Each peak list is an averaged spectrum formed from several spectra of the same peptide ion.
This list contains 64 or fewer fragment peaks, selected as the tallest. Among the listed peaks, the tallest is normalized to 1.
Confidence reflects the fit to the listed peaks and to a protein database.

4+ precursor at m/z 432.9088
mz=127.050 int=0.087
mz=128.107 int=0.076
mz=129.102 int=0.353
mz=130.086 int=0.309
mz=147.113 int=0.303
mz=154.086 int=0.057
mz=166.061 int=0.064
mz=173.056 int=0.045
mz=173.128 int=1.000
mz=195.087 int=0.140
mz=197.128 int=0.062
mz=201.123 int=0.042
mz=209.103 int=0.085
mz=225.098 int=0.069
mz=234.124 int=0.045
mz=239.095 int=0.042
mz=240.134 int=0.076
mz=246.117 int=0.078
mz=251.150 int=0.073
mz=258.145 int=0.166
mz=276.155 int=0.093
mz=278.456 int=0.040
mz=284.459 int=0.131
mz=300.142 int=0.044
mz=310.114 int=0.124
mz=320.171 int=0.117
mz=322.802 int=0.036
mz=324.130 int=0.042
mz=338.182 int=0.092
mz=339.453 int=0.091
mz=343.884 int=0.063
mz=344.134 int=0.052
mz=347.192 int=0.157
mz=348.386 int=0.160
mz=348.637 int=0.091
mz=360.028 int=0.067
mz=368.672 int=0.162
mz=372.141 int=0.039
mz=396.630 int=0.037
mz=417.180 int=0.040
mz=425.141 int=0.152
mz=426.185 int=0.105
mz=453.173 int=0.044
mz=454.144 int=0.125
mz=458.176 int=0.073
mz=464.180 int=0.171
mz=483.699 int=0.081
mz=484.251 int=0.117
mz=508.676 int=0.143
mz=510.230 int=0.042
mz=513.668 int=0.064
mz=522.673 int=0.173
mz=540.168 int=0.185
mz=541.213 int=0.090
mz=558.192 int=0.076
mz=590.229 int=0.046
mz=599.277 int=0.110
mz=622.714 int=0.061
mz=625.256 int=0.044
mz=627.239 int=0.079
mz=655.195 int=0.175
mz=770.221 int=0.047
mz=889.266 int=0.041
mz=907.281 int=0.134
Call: SIH[Phospho]DDDDDHDHAEK (99%)
Molecular formula: C65H94N21O33P
Explained intensity: 50%
Backbone bonds with an ion: 10 of 13
Interpreted peaks: 129.102: y1-H2O, 130.086: y1-NH3, 147.113: y1, 173.128: a2, 201.123: b2, 209.103: int HA, 246.117: y6³⁺, 258.145: y2-H2O, 276.155: y2, 284.459: y7³⁺, 300.142: y5²⁺, 322.802: y8³⁺, 324.130: int DHA, 347.192: y3, 368.672: y6²⁺, 417.180: y7-H2O²⁺, 426.185: y7²⁺, 453.173: int DHAE, 483.699: y8²⁺, 484.251: y4, 541.213: y9²⁺, 599.277: y5

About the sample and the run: Taxon: Escherichia coli. Fragmentation | HCD.